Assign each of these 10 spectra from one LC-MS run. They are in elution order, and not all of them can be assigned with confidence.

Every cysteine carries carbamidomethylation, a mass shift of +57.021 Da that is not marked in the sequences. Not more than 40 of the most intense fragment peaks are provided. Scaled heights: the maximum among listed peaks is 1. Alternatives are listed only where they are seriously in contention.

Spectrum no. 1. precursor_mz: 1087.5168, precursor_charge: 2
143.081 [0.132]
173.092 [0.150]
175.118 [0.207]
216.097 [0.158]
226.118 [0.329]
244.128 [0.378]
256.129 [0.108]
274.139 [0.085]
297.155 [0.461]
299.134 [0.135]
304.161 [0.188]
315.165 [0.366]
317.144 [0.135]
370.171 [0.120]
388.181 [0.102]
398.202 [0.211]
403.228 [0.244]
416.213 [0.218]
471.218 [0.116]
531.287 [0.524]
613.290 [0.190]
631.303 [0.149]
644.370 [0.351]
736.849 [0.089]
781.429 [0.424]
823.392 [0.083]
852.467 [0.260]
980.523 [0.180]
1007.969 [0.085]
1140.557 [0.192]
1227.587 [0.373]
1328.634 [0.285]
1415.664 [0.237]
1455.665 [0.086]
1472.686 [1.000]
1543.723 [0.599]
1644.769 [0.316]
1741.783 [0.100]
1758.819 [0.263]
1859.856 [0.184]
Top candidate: [+43.0058]-VTATNTAGSTSCQAHLQVER
P(correct): 99%
Source protein: Titin (TTN, Q8WZ42)
Residues the ladder does not order: none
What each peak is:
143.081 [0.132] b1
173.092 [0.150] internal TA
175.118 [0.207] y1
216.097 [0.158] internal TN
226.118 [0.329] b2-18
244.128 [0.378] b2
256.129 [0.108] internal TAT-18
274.139 [0.085] internal TAT
297.155 [0.461] b3-18
299.134 [0.135] internal TNT-18
304.161 [0.188] y2
315.165 [0.366] b3
317.144 [0.135] internal TNT
370.171 [0.120] unknown
388.181 [0.102] internal TATN
398.202 [0.211] b4-18
403.228 [0.244] y3
416.213 [0.218] b4
471.218 [0.116] unknown
531.287 [0.524] y4
613.290 [0.190] b6-18
631.303 [0.149] b6
644.370 [0.351] y5
736.849 [0.089] y13^2
781.429 [0.424] y6
823.392 [0.083] unknown
852.467 [0.260] y7
980.523 [0.180] y8
1007.969 [0.085] y19-17^2
1140.557 [0.192] y9
1227.587 [0.373] y10
1328.634 [0.285] y11
1415.664 [0.237] y12
1455.665 [0.086] y13-17
1472.686 [1.000] y13
1543.723 [0.599] y14
1644.769 [0.316] y15
1741.783 [0.100] y16-17
1758.819 [0.263] y16
1859.856 [0.184] y17

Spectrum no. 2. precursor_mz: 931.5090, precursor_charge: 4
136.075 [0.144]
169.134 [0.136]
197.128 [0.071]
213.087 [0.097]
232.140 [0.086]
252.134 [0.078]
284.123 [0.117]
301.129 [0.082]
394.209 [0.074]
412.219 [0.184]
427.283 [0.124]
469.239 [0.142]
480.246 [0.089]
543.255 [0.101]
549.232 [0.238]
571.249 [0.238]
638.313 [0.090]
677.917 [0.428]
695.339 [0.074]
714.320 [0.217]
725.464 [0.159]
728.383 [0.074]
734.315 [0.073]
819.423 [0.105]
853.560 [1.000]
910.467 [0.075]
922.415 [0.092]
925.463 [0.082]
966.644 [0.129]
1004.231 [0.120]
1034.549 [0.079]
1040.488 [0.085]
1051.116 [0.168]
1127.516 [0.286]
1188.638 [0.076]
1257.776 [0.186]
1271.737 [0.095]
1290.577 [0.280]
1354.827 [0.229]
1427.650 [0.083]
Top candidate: ETAPVSQPENKPESKPGPVGPELPPGHIPIQVIRK
P(correct): 60%
What each peak is:
136.075 [0.144] unknown
169.134 [0.136] internal PV-28
197.128 [0.071] internal PV
213.087 [0.097] b2-18
232.140 [0.086] unknown
252.134 [0.078] internal PGP
284.123 [0.117] b3-18
301.129 [0.082] unknown
394.209 [0.074] unknown
412.219 [0.184] internal PVSQ
427.283 [0.124] y7^2
469.239 [0.142] internal PENK
480.246 [0.089] b5-18
543.255 [0.101] unknown
549.232 [0.238] unknown
571.249 [0.238] unknown
638.313 [0.090] internal PVSQPE
677.917 [0.428] y12^2
695.339 [0.074] b7-18
714.320 [0.217] unknown
725.464 [0.159] unknown
728.383 [0.074] unknown
734.315 [0.073] unknown
819.423 [0.105] unknown
853.560 [1.000] y7
910.467 [0.075] unknown
922.415 [0.092] b9-17
925.463 [0.082] unknown
966.644 [0.129] y8
1004.231 [0.120] y28^3
1034.549 [0.079] unknown
1040.488 [0.085] unknown
1051.116 [0.168] y20^2
1127.516 [0.286] unknown
1188.638 [0.076] unknown
1257.776 [0.186] y11
1271.737 [0.095] y24^2
1290.577 [0.280] unknown
1354.827 [0.229] y12
1427.650 [0.083] unknown

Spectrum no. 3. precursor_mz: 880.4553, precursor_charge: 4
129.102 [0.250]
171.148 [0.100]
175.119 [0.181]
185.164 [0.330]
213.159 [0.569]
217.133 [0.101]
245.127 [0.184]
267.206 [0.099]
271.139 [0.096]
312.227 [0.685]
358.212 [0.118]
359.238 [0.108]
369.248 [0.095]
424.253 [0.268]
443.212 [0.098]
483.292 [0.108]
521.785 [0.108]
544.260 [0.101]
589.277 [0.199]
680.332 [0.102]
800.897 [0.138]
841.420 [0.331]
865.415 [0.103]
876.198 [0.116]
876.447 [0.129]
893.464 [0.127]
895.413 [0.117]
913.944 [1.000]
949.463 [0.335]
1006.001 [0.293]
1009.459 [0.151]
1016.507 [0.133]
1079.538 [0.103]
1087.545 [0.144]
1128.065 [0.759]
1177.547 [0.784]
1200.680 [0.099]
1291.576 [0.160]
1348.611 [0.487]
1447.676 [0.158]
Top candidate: ETPRPLM[+15.9949]PPTKPFLAPETTSPGDRVETPVGER
P(correct): 90%
Source protein: Pleckstrin homology domain-containing family O member 2 (PLEKHO2, Q8TD55)
Residues the ladder does not order: E1-M7, P8-K11, T18-D23, R24-E31
What each peak is:
129.102 [0.250] unknown
171.148 [0.100] unknown
175.119 [0.181] y1
185.164 [0.330] unknown
213.159 [0.569] unknown
217.133 [0.101] unknown
245.127 [0.184] unknown
267.206 [0.099] unknown
271.139 [0.096] unknown
312.227 [0.685] unknown
358.212 [0.118] internal PFL
359.238 [0.108] unknown
369.248 [0.095] unknown
424.253 [0.268] internal PPTK
443.212 [0.098] unknown
483.292 [0.108] unknown
521.785 [0.108] y9^2
544.260 [0.101] unknown
589.277 [0.199] unknown
680.332 [0.102] unknown
800.897 [0.138] y15^2
841.420 [0.331] b7
865.415 [0.103] y16^2
876.198 [0.116] p-17^4
876.447 [0.129] p-17^4 13C
893.464 [0.127] y25^3
895.413 [0.117] unknown
913.944 [1.000] y17^2
949.463 [0.335] y18^2
1006.001 [0.293] y19^2
1009.459 [0.151] unknown
1016.507 [0.133] unknown
1079.538 [0.103] y20^2
1087.545 [0.144] unknown
1128.065 [0.759] y21^2
1177.547 [0.784] unknown
1200.680 [0.099] unknown
1291.576 [0.160] unknown
1348.611 [0.487] unknown
1447.676 [0.158] unknown

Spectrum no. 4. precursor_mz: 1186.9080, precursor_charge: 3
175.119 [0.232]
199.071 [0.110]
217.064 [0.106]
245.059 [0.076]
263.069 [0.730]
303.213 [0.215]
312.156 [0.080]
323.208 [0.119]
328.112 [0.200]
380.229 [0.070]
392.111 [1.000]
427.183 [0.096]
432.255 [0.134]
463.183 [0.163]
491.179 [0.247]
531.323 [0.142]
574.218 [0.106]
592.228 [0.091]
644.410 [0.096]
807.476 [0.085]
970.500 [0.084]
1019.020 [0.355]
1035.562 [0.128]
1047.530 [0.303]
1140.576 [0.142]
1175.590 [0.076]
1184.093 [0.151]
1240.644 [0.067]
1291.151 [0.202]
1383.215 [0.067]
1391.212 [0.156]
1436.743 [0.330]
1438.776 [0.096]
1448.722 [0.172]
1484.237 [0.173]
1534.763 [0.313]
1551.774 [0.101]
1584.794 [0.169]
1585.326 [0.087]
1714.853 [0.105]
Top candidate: M[+15.9949]DEVTADSITLSWGPPKYDGGSSINNYIVEKR
P(correct): 99%
Source protein: Titin (TTN, Q8WZ42)
Residues the ladder does not order: M1-D2, S8-I9, T10-L11, P16-K17, G20-I24
What each peak is:
175.119 [0.232] y1
199.071 [0.110] b2-64
217.064 [0.106] unknown
245.059 [0.076] b2-18
263.069 [0.730] b2
303.213 [0.215] y2
312.156 [0.080] unknown
323.208 [0.119] internal PPK
328.112 [0.200] b3-64
380.229 [0.070] internal GPPK
392.111 [1.000] b3
427.183 [0.096] b4-64
432.255 [0.134] y3
463.183 [0.163] a4
491.179 [0.247] b4
531.323 [0.142] y4
574.218 [0.106] b5-18
592.228 [0.091] b5
644.410 [0.096] y5
807.476 [0.085] y6
970.500 [0.084] y17^2
1019.020 [0.355] y18^2
1035.562 [0.128] y8
1047.530 [0.303] y19^2
1140.576 [0.142] y20^2
1175.590 [0.076] unknown
1184.093 [0.151] y21^2
1240.644 [0.067] unknown
1291.151 [0.202] y23^2
1383.215 [0.067] unknown
1391.212 [0.156] y25^2
1436.743 [0.330] y13
1438.776 [0.096] unknown
1448.722 [0.172] y26^2
1484.237 [0.173] y27^2
1534.763 [0.313] y28^2
1551.774 [0.101] y14
1584.794 [0.169] unknown
1585.326 [0.087] unknown
1714.853 [0.105] y15

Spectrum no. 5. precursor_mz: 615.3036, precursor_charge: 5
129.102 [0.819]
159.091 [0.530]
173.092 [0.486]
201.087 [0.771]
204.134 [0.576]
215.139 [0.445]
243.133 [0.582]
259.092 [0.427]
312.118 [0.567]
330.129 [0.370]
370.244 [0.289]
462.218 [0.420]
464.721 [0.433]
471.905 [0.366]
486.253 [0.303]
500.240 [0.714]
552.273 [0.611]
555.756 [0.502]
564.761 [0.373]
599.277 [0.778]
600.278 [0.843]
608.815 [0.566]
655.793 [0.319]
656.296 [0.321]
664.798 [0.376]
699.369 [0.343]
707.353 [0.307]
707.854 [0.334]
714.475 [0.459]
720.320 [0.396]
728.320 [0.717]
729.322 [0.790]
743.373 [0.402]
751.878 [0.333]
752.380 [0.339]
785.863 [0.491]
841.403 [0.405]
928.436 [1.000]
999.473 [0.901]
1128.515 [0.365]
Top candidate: KQLEAEKM[+15.9949]ELQSALEEAEASLEHEEGK
P(correct): 90%
Source protein: Myosin-7 (MYH7, P12883)
Residues the ladder does not order: K1-L3, E4-E6, K7-E9, Q11-A13, G26-K27
What each peak is:
129.102 [0.819] y1-18
159.091 [0.530] unknown
173.092 [0.486] internal EA-28
201.087 [0.771] internal EA
204.134 [0.576] y2
215.139 [0.445] internal LE-28
243.133 [0.582] internal LE
259.092 [0.427] internal EE
312.118 [0.567] internal EAE-18
330.129 [0.370] internal EAE
370.244 [0.289] b3
462.218 [0.420] y4
464.721 [0.433] y8^2
471.905 [0.366] unknown
486.253 [0.303] unknown
500.240 [0.714] y9^2
552.273 [0.611] b9^2
555.756 [0.502] y10-18^2
564.761 [0.373] y10^2
599.277 [0.778] y5
600.278 [0.843] y11^2
608.815 [0.566] b10^2
655.793 [0.319] y12-18^2
656.296 [0.321] y12-18^2 13C
664.798 [0.376] y12^2
699.369 [0.343] b6
707.353 [0.307] b12-18^2
707.854 [0.334] b12-18^2 13C
714.475 [0.459] unknown
720.320 [0.396] y13-18^2
728.320 [0.717] y6
729.322 [0.790] y13^2
743.373 [0.402] unknown
751.878 [0.333] b13^2
752.380 [0.339] b13^2 13C
785.863 [0.491] y14^2
841.403 [0.405] y7
928.436 [1.000] y8
999.473 [0.901] y9
1128.515 [0.365] y10

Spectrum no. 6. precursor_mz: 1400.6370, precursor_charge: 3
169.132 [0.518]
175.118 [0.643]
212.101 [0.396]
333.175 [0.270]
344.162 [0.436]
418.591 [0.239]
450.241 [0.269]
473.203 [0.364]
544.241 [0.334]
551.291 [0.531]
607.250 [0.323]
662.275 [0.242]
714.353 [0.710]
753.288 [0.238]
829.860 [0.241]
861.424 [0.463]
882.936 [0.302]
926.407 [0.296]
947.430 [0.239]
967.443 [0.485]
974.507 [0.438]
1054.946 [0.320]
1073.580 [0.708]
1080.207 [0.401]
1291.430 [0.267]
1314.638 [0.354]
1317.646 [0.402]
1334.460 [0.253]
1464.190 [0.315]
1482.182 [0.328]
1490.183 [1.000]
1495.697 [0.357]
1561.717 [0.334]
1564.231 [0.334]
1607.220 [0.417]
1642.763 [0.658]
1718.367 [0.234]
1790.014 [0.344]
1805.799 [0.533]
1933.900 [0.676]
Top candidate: LSDQPVM[+15.9949]EASFPNVSSFEWVKDEEDEDVLFYTFQR
P(correct): 90%
Source protein: Prolyl endopeptidase-like (PREPL, Q4J6C6)
Residues the ladder does not order: L1-E8, S10-F11, P12-V20, D22-E23, E24-D25, E26-D27, F33-Q34
What each peak is:
169.132 [0.518] unknown
175.118 [0.643] y1
212.101 [0.396] internal PN
333.175 [0.270] unknown
344.162 [0.436] internal PVM[+15.9949]
418.591 [0.239] unknown
450.241 [0.269] y3
473.203 [0.364] internal PVM[+15.9949]E
544.241 [0.334] internal PVM[+15.9949]EA
551.291 [0.531] y4
607.250 [0.323] unknown
662.275 [0.242] unknown
714.353 [0.710] y5
753.288 [0.238] unknown
829.860 [0.241] unknown
861.424 [0.463] y6
882.936 [0.302] unknown
926.407 [0.296] unknown
947.430 [0.239] unknown
967.443 [0.485] y15^2
974.507 [0.438] y7
1054.946 [0.320] unknown
1073.580 [0.708] y8
1080.207 [0.401] unknown
1291.430 [0.267] unknown
1314.638 [0.354] unknown
1317.646 [0.402] y10
1334.460 [0.253] unknown
1464.190 [0.315] unknown
1482.182 [0.328] unknown
1490.183 [1.000] y24^2
1495.697 [0.357] unknown
1561.717 [0.334] y12
1564.231 [0.334] unknown
1607.220 [0.417] y26^2
1642.763 [0.658] y27^2
1718.367 [0.234] unknown
1790.014 [0.344] unknown
1805.799 [0.533] y14
1933.900 [0.676] y15

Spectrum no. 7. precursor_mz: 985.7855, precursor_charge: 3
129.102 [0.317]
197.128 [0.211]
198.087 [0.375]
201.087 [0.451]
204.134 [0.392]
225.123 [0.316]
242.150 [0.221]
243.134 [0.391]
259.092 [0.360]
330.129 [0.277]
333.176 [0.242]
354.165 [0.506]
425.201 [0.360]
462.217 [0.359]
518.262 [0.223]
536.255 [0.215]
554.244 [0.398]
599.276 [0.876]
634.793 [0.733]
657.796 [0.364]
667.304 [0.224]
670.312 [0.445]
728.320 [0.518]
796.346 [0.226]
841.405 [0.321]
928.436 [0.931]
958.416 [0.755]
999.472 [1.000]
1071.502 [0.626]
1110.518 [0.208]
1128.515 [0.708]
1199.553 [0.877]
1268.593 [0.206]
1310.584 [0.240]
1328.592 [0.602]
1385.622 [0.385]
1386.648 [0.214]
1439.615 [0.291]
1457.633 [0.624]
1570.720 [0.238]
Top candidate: [+43.0058]-Q[+0.9840]VEQEKSELQAALEEAEASLEHEEGK
P(correct): 30%
Alternatives: [+43.0058]-QVEQEKSELQAALEEAEASLEHEEGK as its M+1 isotope (20%); [+43.0058]-QVEQ[+0.9840]EKSELQAALEEAEASLEHEEGK (20%); [+43.0058]-QVEQEKSELQ[+0.9840]AALEEAEASLEHEEGK (20%)
Source protein: Myosin-1 (MYH1, P12882)
What each peak is for the leading candidate:
129.102 [0.317] y1-18
197.128 [0.211] unknown
198.087 [0.375] unknown
201.087 [0.451] internal EA
204.134 [0.392] y2
225.123 [0.316] internal EL-18
242.150 [0.221] internal LQ
243.134 [0.391] internal EL
259.092 [0.360] internal EE
330.129 [0.277] internal EEA
333.176 [0.242] y3
354.165 [0.506] unknown
425.201 [0.360] unknown
462.217 [0.359] y4
518.262 [0.223] unknown
536.255 [0.215] unknown
554.244 [0.398] unknown
599.276 [0.876] y5
634.793 [0.733] unknown
657.796 [0.364] unknown
667.304 [0.224] unknown
670.312 [0.445] unknown
728.320 [0.518] y6
796.346 [0.226] unknown
841.405 [0.321] y7
928.436 [0.931] y8
958.416 [0.755] unknown
999.472 [1.000] y9
1071.502 [0.626] unknown
1110.518 [0.208] unknown
1128.515 [0.708] y10
1199.553 [0.877] y11
1268.593 [0.206] unknown
1310.584 [0.240] y12-18
1328.592 [0.602] y12
1385.622 [0.385] unknown
1386.648 [0.214] unknown
1439.615 [0.291] y13-18
1457.633 [0.624] y13
1570.720 [0.238] y14

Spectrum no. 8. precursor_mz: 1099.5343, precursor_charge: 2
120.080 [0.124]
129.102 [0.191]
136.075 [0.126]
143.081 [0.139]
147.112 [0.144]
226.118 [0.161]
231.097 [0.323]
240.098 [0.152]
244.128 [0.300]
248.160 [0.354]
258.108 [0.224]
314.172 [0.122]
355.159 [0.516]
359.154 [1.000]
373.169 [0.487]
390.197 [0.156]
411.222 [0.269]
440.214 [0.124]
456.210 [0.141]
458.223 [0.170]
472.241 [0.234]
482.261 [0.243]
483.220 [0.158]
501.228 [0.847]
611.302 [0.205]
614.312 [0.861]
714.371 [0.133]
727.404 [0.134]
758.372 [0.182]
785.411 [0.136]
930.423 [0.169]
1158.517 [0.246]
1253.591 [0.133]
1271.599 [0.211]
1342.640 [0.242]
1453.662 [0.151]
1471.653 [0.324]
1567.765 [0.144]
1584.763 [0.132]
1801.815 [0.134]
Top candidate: [+43.0058]-VTEQLIEAINNGDFEAYTK
P(correct): 99%
Source protein: Calcium/calmodulin-dependent protein kinase type II subunit delta (CAMK2D, Q13557)
Residues the ladder does not order: G12-D13
What each peak is:
120.080 [0.124] imm(F)
129.102 [0.191] y1-18
136.075 [0.126] imm(Y)
143.081 [0.139] b1
147.112 [0.144] y1
226.118 [0.161] b2-18
231.097 [0.323] internal TE
240.098 [0.152] internal EQ-18
244.128 [0.300] b2
248.160 [0.354] y2
258.108 [0.224] internal EQ
314.172 [0.122] internal IEA
355.159 [0.516] b3-18
359.154 [1.000] internal TEQ
373.169 [0.487] b3
390.197 [0.156] unknown
411.222 [0.269] y3
440.214 [0.124] unknown
456.210 [0.141] unknown
458.223 [0.170] unknown
472.241 [0.234] internal TEQL
482.261 [0.243] y4
483.220 [0.158] b4-18
501.228 [0.847] b4
611.302 [0.205] y5
614.312 [0.861] b5
714.371 [0.133] unknown
727.404 [0.134] b6
758.372 [0.182] y6
785.411 [0.136] unknown
930.423 [0.169] y8
1158.517 [0.246] y10
1253.591 [0.133] y11-18
1271.599 [0.211] y11
1342.640 [0.242] y12
1453.662 [0.151] y13-18
1471.653 [0.324] y13
1567.765 [0.144] unknown
1584.763 [0.132] y14
1801.815 [0.134] unknown

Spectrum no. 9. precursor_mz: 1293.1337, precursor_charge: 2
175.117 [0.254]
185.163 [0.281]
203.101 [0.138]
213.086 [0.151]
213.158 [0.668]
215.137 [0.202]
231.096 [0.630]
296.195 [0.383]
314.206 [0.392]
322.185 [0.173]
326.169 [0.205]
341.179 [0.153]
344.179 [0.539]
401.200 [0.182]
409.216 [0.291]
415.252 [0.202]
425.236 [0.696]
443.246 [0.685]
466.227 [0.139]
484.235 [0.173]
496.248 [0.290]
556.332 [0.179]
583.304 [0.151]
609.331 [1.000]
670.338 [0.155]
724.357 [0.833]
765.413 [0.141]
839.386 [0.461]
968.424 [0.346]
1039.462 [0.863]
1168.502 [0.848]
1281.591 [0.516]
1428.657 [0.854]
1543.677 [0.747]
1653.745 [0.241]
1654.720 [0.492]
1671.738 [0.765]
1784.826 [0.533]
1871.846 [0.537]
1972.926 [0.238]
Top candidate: VLTQ[+0.9840]IGTSIQDFIEAEDDLSSFR
P(correct): 99%
Source protein: Periostin (POSTN, Q15063)
Residues the ladder does not order: V1-L2, G6-T7
What each peak is:
175.117 [0.254] y1
185.163 [0.281] a2
203.101 [0.138] internal TQ[+0.9840]-28
213.086 [0.151] internal TQ[+0.9840]-18
213.158 [0.668] b2
215.137 [0.202] internal LT
231.096 [0.630] internal TQ[+0.9840]
296.195 [0.383] b3-18
314.206 [0.392] b3
322.185 [0.173] y2
326.169 [0.205] internal LTQ[+0.9840]-18
341.179 [0.153] unknown
344.179 [0.539] internal LTQ[+0.9840]
401.200 [0.182] internal TQ[+0.9840]IG
409.216 [0.291] y3
415.252 [0.202] a4
425.236 [0.696] b4-18
443.246 [0.685] b4
466.227 [0.139] unknown
484.235 [0.173] unknown
496.248 [0.290] y4
556.332 [0.179] b5
583.304 [0.151] unknown
609.331 [1.000] y5
670.338 [0.155] unknown
724.357 [0.833] y6
765.413 [0.141] unknown
839.386 [0.461] y7
968.424 [0.346] y8
1039.462 [0.863] y9
1168.502 [0.848] y10
1281.591 [0.516] y11
1428.657 [0.854] y12
1543.677 [0.747] y13
1653.745 [0.241] unknown
1654.720 [0.492] y14-17
1671.738 [0.765] y14
1784.826 [0.533] y15
1871.846 [0.537] y16
1972.926 [0.238] unknown

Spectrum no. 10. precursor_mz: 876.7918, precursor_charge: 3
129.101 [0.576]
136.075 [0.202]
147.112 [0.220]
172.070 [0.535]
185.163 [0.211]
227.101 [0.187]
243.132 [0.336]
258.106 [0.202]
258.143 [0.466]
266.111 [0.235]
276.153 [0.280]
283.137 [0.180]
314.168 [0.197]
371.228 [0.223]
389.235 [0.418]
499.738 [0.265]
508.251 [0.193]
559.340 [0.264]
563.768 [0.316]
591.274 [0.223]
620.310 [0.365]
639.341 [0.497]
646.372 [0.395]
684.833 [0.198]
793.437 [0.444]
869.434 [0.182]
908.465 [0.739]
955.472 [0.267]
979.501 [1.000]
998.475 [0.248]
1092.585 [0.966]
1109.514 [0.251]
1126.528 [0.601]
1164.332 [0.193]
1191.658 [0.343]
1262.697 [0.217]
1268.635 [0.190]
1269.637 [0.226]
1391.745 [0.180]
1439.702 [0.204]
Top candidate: [+42.0106]-QKPQITEEQLEAVIADFSGLLEK
P(correct): 90%
Source protein: Alpha-fetoprotein (AFP, P02771)
Residues the ladder does not order: Q1-E11, G19-L20
What each peak is:
129.101 [0.576] y1-18
136.075 [0.202] unknown
147.112 [0.220] y1
172.070 [0.535] unknown
185.163 [0.211] unknown
227.101 [0.187] unknown
243.132 [0.336] internal LE
258.106 [0.202] internal EQ
258.143 [0.466] y2-18
266.111 [0.235] unknown
276.153 [0.280] y2
283.137 [0.180] unknown
314.168 [0.197] internal LEA
371.228 [0.223] y3-18
389.235 [0.418] y3
499.738 [0.265] unknown
508.251 [0.193] unknown
559.340 [0.264] y5
563.768 [0.316] unknown
591.274 [0.223] unknown
620.310 [0.365] unknown
639.341 [0.497] unknown
646.372 [0.395] y6
684.833 [0.198] unknown
793.437 [0.444] y7
869.434 [0.182] unknown
908.465 [0.739] y8
955.472 [0.267] unknown
979.501 [1.000] y9
998.475 [0.248] unknown
1092.585 [0.966] y10
1109.514 [0.251] unknown
1126.528 [0.601] unknown
1164.332 [0.193] unknown
1191.658 [0.343] y11
1262.697 [0.217] y12
1268.635 [0.190] unknown
1269.637 [0.226] unknown
1391.745 [0.180] unknown
1439.702 [0.204] unknown

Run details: The sample was obtained from Homo sapiens. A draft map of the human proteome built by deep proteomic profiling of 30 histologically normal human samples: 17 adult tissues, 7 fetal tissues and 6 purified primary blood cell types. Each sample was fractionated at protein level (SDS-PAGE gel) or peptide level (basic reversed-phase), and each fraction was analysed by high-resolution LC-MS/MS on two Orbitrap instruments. Experimental condition: clinical group: histologically normal; time: fetal; material: heart; extract: basic reversed-phase peptide fractionation; method: basic reversed-phase fractionation, LTQ Orbitrap Elite; fraction: 12. Digested with trypsin. Fragment ions were generated by HCD.